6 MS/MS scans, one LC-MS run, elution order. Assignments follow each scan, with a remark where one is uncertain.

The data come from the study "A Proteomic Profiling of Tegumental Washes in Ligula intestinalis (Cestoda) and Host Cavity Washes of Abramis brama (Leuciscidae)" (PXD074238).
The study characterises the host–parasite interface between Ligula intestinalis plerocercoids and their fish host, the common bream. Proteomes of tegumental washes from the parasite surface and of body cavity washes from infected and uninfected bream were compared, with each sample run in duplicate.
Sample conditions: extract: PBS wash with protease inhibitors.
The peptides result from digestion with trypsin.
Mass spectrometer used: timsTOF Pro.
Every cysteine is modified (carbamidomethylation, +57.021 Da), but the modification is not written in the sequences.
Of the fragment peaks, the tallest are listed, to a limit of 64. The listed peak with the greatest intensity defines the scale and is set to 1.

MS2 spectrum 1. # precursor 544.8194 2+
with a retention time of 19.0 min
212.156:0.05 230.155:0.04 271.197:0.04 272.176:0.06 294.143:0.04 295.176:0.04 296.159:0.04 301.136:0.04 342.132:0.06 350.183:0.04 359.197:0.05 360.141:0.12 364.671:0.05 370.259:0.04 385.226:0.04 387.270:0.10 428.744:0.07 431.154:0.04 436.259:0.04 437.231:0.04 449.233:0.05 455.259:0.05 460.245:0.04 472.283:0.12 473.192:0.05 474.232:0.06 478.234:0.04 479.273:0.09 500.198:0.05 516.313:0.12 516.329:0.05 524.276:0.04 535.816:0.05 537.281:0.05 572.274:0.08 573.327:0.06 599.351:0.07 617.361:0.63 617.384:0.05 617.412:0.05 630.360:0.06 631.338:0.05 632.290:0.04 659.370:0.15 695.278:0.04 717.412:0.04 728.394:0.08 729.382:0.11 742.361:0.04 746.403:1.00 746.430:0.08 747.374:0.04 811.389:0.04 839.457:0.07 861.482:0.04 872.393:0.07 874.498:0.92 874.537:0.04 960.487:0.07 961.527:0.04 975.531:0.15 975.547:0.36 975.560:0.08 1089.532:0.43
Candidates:
#1 ITKETEVLR, probability 98%
Assignments:
212.156:0.05 [none] 230.155:0.04 [none] 271.197:0.04 [none] 272.176:0.06 [none] 294.143:0.04 [none] 295.176:0.04 [none] 296.159:0.04 [none] 301.136:0.04 [none] 342.132:0.06 [int(ETE-H2O)] 350.183:0.04 [none] 359.197:0.05 [none] 360.141:0.12 [int(ETE)] 364.671:0.05 [none] 370.259:0.04 [none] 385.226:0.04 [none] 387.270:0.10 [y3] 428.744:0.07 [y7-H2O++] 431.154:0.04 [none] 436.259:0.04 [none] 437.231:0.04 [none] 449.233:0.05 [none] 455.259:0.05 [none] 460.245:0.04 [none] 472.283:0.12 [none] 473.192:0.05 [none] 474.232:0.06 [none] 478.234:0.04 [none] 479.273:0.09 [y8-H2O++] 500.198:0.05 [none] 516.313:0.12 [y4] 516.329:0.05 [none] 524.276:0.04 [none] 535.816:0.05 [parent-H2O++] 537.281:0.05 [none] 572.274:0.08 [none] 573.327:0.06 [b5] 599.351:0.07 [y5-H2O] 617.361:0.63 [y5] 617.384:0.05 [none] 617.412:0.05 [none] 630.360:0.06 [none] 631.338:0.05 [none] 632.290:0.04 [none] 659.370:0.15 [none] 695.278:0.04 [none] 717.412:0.04 [none] 728.394:0.08 [y6-H2O] 729.382:0.11 [y6-NH3] 742.361:0.04 [none] 746.403:1.00 [y6] 746.430:0.08 [none] 747.374:0.04 [none] 811.389:0.04 [none] 839.457:0.07 [none] 861.482:0.04 [none] 872.393:0.07 [none] 874.498:0.92 [y7] 874.537:0.04 [none] 960.487:0.07 [none] 961.527:0.04 [none] 975.531:0.15 [none] 975.547:0.36 [y8] 975.560:0.08 [none] 1089.532:0.43 [none]

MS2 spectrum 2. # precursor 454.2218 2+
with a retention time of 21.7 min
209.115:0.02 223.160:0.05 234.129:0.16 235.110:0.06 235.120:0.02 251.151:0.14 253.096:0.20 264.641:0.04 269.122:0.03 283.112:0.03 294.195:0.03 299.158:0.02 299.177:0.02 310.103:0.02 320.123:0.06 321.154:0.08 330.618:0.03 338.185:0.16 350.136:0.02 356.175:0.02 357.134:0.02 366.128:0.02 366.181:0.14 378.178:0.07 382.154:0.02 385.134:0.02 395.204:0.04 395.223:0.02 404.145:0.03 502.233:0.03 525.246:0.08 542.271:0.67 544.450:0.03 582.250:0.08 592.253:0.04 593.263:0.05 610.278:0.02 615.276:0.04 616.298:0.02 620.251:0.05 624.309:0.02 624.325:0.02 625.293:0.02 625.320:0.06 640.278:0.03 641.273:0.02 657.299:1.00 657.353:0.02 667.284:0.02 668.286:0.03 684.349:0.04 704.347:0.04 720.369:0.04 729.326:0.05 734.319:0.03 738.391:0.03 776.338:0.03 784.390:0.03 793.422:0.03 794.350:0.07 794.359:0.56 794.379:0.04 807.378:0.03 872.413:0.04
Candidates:
#1 LHDFGYR, probability 90%
Assignments:
209.115:0.02 [none] 223.160:0.05 [a2] 234.129:0.16 [none] 235.110:0.06 [none] 235.120:0.02 [none] 251.151:0.14 [b2] 253.096:0.20 [int(HD)] 264.641:0.04 [none] 269.122:0.03 [none] 283.112:0.03 [none] 294.195:0.03 [none] 299.158:0.02 [none] 299.177:0.02 [none] 310.103:0.02 [none] 320.123:0.06 [int(DFG)] 321.154:0.08 [y2-NH3] 330.618:0.03 [none] 338.185:0.16 [y2] 350.136:0.02 [none] 356.175:0.02 [none] 357.134:0.02 [none] 366.128:0.02 [none] 366.181:0.14 [b3] 378.178:0.07 [y3-NH3] 382.154:0.02 [none] 385.134:0.02 [none] 395.204:0.04 [y3] 395.223:0.02 [none] 404.145:0.03 [none] 502.233:0.03 [none] 525.246:0.08 [y4-NH3] 542.271:0.67 [y4] 544.450:0.03 [none] 582.250:0.08 [none] 592.253:0.04 [none] 593.263:0.05 [none] 610.278:0.02 [none] 615.276:0.04 [none] 616.298:0.02 [none] 620.251:0.05 [none] 624.309:0.02 [none] 624.325:0.02 [none] 625.293:0.02 [none] 625.320:0.06 [none] 640.278:0.03 [y5-NH3] 641.273:0.02 [none] 657.299:1.00 [y5] 657.353:0.02 [none] 667.284:0.02 [none] 668.286:0.03 [none] 684.349:0.04 [none] 704.347:0.04 [none] 720.369:0.04 [none] 729.326:0.05 [none] 734.319:0.03 [none] 738.391:0.03 [none] 776.338:0.03 [y6-H2O] 784.390:0.03 [none] 793.422:0.03 [none] 794.350:0.07 [none] 794.359:0.56 [y6] 794.379:0.04 [none] 807.378:0.03 [none] 872.413:0.04 [none]

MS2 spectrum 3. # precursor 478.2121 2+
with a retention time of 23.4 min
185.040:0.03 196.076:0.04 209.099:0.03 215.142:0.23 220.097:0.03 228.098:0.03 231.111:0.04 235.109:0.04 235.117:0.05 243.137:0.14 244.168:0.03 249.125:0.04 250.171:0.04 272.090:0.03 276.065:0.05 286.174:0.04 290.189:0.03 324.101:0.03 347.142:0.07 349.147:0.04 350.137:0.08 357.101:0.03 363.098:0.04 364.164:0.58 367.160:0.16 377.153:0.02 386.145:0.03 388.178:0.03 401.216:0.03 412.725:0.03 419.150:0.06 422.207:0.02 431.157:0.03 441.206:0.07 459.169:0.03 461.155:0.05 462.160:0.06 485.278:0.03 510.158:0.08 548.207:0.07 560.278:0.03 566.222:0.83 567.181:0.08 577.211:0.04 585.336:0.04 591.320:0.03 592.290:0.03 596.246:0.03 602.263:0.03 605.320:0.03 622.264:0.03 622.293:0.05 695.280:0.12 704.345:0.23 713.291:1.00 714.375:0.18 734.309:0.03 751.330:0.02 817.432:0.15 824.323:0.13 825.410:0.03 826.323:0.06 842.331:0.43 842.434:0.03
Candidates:
#1 LEFSDCGK, probability 85%
Assignments:
185.040:0.03 [none] 196.076:0.04 [none] 209.099:0.03 [none] 215.142:0.23 [none] 220.097:0.03 [none] 228.098:0.03 [none] 231.111:0.04 [none] 235.109:0.04 [int(FS)] 235.117:0.05 [none] 243.137:0.14 [none] 244.168:0.03 [none] 249.125:0.04 [none] 250.171:0.04 [none] 272.090:0.03 [none] 276.065:0.05 [int(DC)] 286.174:0.04 [none] 290.189:0.03 [none] 324.101:0.03 [none] 347.142:0.07 [none] 349.147:0.04 [none] 350.137:0.08 [int(FSD)] 357.101:0.03 [none] 363.098:0.04 [int(SDC)] 364.164:0.58 [y3] 367.160:0.16 [none] 377.153:0.02 [none] 386.145:0.03 [none] 388.178:0.03 [none] 401.216:0.03 [none] 412.725:0.03 [none] 419.150:0.06 [none] 422.207:0.02 [none] 431.157:0.03 [none] 441.206:0.07 [none] 459.169:0.03 [none] 461.155:0.05 [none] 462.160:0.06 [y4-NH3] 485.278:0.03 [none] 510.158:0.08 [none] 548.207:0.07 [y5-H2O] 560.278:0.03 [none] 566.222:0.83 [y5] 567.181:0.08 [none] 577.211:0.04 [none] 585.336:0.04 [none] 591.320:0.03 [none] 592.290:0.03 [none] 596.246:0.03 [none] 602.263:0.03 [none] 605.320:0.03 [none] 622.264:0.03 [none] 622.293:0.05 [none] 695.280:0.12 [y6-H2O] 704.345:0.23 [none] 713.291:1.00 [y6] 714.375:0.18 [none] 734.309:0.03 [none] 751.330:0.02 [none] 817.432:0.15 [none] 824.323:0.13 [y7-H2O] 825.410:0.03 [none] 826.323:0.06 [none] 842.331:0.43 [y7] 842.434:0.03 [none]

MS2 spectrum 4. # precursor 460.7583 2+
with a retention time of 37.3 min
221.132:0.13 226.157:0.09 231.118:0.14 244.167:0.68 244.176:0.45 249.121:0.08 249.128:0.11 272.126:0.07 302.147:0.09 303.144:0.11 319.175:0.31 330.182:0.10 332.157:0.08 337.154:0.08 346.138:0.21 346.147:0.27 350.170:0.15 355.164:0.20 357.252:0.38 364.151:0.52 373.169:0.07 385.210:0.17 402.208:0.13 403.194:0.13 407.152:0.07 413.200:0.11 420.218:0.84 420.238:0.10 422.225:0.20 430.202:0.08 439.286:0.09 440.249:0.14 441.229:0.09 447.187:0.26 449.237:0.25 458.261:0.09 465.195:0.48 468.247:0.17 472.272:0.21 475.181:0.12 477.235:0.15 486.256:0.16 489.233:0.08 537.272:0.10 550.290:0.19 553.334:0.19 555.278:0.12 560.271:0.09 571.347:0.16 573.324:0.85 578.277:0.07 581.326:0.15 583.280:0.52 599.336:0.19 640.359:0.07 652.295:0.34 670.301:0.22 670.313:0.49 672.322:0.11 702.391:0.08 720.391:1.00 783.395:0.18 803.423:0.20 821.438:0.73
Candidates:
#1 VTFTDLPK, probability 95%
Assignments:
221.132:0.13 [none] 226.157:0.09 [y2-H2O] 231.118:0.14 [none] 244.167:0.68 [y2] 244.176:0.45 [none] 249.121:0.08 [none] 249.128:0.11 [none] 272.126:0.07 [none] 302.147:0.09 [none] 303.144:0.11 [none] 319.175:0.31 [none] 330.182:0.10 [b3-H2O] 332.157:0.08 [none] 337.154:0.08 [none] 346.138:0.21 [int(FTD-H2O)] 346.147:0.27 [none] 350.170:0.15 [int(TFT)] 355.164:0.20 [none] 357.252:0.38 [y3] 364.151:0.52 [int(FTD)] 373.169:0.07 [none] 385.210:0.17 [none] 402.208:0.13 [none] 403.194:0.13 [none] 407.152:0.07 [none] 413.200:0.11 [none] 420.218:0.84 [none] 420.238:0.10 [none] 422.225:0.20 [none] 430.202:0.08 [none] 439.286:0.09 [none] 440.249:0.14 [none] 441.229:0.09 [none] 447.187:0.26 [none] 449.237:0.25 [b4] 458.261:0.09 [none] 465.195:0.48 [int(TFTD)] 468.247:0.17 [none] 472.272:0.21 [y4] 475.181:0.12 [none] 477.235:0.15 [int(FTDL)] 486.256:0.16 [none] 489.233:0.08 [none] 537.272:0.10 [none] 550.290:0.19 [none] 553.334:0.19 [none] 555.278:0.12 [none] 560.271:0.09 [none] 571.347:0.16 [none] 573.324:0.85 [y5] 578.277:0.07 [none] 581.326:0.15 [none] 583.280:0.52 [none] 599.336:0.19 [none] 640.359:0.07 [none] 652.295:0.34 [none] 670.301:0.22 [none] 670.313:0.49 [none] 672.322:0.11 [none] 702.391:0.08 [y6-H2O] 720.391:1.00 [y6] 783.395:0.18 [none] 803.423:0.20 [y7-H2O] 821.438:0.73 [y7]

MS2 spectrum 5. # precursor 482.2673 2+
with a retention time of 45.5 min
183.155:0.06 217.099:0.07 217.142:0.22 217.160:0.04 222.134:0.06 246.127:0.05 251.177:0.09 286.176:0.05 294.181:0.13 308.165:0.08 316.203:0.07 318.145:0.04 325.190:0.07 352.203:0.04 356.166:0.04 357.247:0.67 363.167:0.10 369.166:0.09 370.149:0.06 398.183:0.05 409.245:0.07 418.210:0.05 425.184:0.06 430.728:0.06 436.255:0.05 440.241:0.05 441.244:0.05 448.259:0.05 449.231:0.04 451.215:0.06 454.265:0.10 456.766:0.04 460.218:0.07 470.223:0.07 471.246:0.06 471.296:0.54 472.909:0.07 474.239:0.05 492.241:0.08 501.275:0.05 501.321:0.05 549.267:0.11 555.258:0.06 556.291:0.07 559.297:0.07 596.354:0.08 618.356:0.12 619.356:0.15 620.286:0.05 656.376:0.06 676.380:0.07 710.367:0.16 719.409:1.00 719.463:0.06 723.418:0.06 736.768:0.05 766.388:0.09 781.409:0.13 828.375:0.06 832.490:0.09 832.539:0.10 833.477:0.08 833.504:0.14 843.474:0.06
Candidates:
#1 MLTFNPLK, probability 55%
#2 MLTFNPIK, probability 35%
These differ only by I and L, which have the same mass.
Assignments (best match):
183.155:0.06 [none] 217.099:0.07 [none] 217.142:0.22 [none] 217.160:0.04 [none] 222.134:0.06 [none] 246.127:0.05 [none] 251.177:0.09 [none] 286.176:0.05 [none] 294.181:0.13 [none] 308.165:0.08 [none] 316.203:0.07 [none] 318.145:0.04 [none] 325.190:0.07 [none] 352.203:0.04 [none] 356.166:0.04 [none] 357.247:0.67 [y3] 363.167:0.10 [int(TFN)] 369.166:0.09 [none] 370.149:0.06 [none] 398.183:0.05 [none] 409.245:0.07 [none] 418.210:0.05 [none] 425.184:0.06 [none] 430.728:0.06 [none] 436.255:0.05 [none] 440.241:0.05 [none] 441.244:0.05 [none] 448.259:0.05 [none] 449.231:0.04 [none] 451.215:0.06 [none] 454.265:0.10 [y4-NH3] 456.766:0.04 [none] 460.218:0.07 [int(TFNP)] 470.223:0.07 [none] 471.246:0.06 [none] 471.296:0.54 [y4] 472.909:0.07 [none] 474.239:0.05 [none] 492.241:0.08 [none] 501.275:0.05 [none] 501.321:0.05 [none] 549.267:0.11 [none] 555.258:0.06 [none] 556.291:0.07 [none] 559.297:0.07 [none] 596.354:0.08 [none] 618.356:0.12 [y5] 619.356:0.15 [none] 620.286:0.05 [none] 656.376:0.06 [none] 676.380:0.07 [none] 710.367:0.16 [none] 719.409:1.00 [y6] 719.463:0.06 [none] 723.418:0.06 [none] 736.768:0.05 [none] 766.388:0.09 [none] 781.409:0.13 [none] 828.375:0.06 [none] 832.490:0.09 [y7] 832.539:0.10 [none] 833.477:0.08 [none] 833.504:0.14 [none] 843.474:0.06 [none]

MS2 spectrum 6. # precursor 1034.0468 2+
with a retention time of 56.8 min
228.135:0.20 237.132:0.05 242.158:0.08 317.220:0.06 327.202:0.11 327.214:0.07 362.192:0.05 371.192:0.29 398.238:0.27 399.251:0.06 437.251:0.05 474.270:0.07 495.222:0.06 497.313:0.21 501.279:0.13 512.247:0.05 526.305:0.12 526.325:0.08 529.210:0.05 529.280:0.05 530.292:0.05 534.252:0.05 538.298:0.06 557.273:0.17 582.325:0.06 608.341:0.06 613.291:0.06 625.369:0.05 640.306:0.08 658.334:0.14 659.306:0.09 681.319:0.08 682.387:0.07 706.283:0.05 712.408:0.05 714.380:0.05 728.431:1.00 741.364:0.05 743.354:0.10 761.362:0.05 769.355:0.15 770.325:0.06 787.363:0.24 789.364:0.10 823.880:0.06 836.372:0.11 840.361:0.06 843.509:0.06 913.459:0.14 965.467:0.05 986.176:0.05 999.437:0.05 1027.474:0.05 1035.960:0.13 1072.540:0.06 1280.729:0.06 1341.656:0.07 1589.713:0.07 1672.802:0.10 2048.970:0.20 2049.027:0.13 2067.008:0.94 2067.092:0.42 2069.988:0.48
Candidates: none found